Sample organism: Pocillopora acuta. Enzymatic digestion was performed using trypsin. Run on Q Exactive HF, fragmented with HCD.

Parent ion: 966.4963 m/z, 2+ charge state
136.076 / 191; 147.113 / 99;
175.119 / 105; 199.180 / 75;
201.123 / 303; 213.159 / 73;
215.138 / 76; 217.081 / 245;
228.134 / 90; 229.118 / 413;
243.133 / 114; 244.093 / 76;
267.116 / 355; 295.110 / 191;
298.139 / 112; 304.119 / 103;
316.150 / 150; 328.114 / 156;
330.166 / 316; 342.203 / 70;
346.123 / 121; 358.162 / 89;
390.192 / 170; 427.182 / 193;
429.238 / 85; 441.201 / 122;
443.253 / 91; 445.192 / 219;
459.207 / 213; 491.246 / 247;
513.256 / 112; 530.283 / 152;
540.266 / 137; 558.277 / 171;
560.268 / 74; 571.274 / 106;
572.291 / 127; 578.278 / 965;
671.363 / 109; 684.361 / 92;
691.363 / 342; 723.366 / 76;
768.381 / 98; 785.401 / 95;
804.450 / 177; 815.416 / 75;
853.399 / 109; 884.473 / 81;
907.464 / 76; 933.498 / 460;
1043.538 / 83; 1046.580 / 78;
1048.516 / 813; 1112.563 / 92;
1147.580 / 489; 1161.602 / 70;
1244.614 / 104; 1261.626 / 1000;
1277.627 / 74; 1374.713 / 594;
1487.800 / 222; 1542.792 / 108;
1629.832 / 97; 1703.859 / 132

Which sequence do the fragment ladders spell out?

Converting the precursor at m/z 966.4963 (2+) to neutral mass gives 1930.978 Da.

y ladder as read from the C-terminus, with water plus a proton (19.018) as the base:
y1 147.113: +128.095 = K
y3 390.192: +243.079 = a mass that would fit D + Q, or E + N
y4 491.246: +101.054 = T
y5 578.278: +87.032 = S
y6 691.363: +113.085 = L/I
y7 804.450: +113.087 = L/I
y8 933.498: +129.048 = E
y9 1048.516: +115.018 = D
y10 1147.580: +99.064 = V
y11 1261.626: +114.046 = N
y12 1374.713: +113.087 = L/I
y13 1487.800: +113.087 = L/I
y15 1703.859: +216.059 = a mass that would fit D + T, or E + S
Gap between the last y ion and the whole peptide (MH+): 228.13 = a mass that would fit D + L/I, or E + V

Series: b; read from: N-terminus; start: a proton (1.007):
b2 229.118: +228.111 = a mass that would fit D + L/I, or E + V, or M + P
b3 316.150: +87.032 = S
b4 445.192: +129.042 = E
b5 558.277: +113.085 = L/I
b6 671.363: +113.086 = L/I
b7 785.401: +114.038 = N
b8 884.473: +99.072 = V
b ion 1542.792: +658.319 = unidentified residues
The whole peptide (MH+ - H2O) lies 371.18 above the last b ion, matching unidentified residues

Combined: <gap 228.111>SELLNVDELLST<gap 243.079>K. These steps give only the mass of each gap. L stands for leucine or isoleucine, which have the same mass.

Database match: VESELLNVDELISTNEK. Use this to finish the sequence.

- VE: calculated 228.111, observed 228.111
- NE: calculated 243.086, observed 243.079
Total: 1930.974 Da calculated, 1930.978 Da from the precursor.

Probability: 0.99
Fragment ions: {"y11": 1261.626, "y5": 578.278, "y9": 1048.516, "y12": 1374.713, "y10": 1147.580, "y8": 933.498, "b2": 229.118, "y6": 691.363, "int(SEL)": 330.166, "a2": 201.123, "y4": 491.246, "int(ES)": 217.081, "y13": 1487.800, "b4": 445.192, "int(ESEL)": 459.207, "b4-H2O": 427.182, "y7": 804.450, "b5": 558.277, "y3": 390.192, "int(ESE-H2O)": 328.114, "a5": 530.283, "b3": 316.150, "b5-H2O": 540.266, "y15": 1703.859, "int(ESE)": 346.123, "int(EL)": 243.133, "b3-H2O": 298.139, "b6": 671.363, "b14": 1542.792, "y11-NH3": 1244.614, "y1": 147.113, "b7-NH3": 768.381, "b7": 785.401, "int(SELL)": 443.253, "int(LN)": 228.134, "int(DEL)": 358.162, "b8": 884.473, "int(EL-CO)": 215.138, "int(NE)": 244.093, "y5-H2O": 560.268}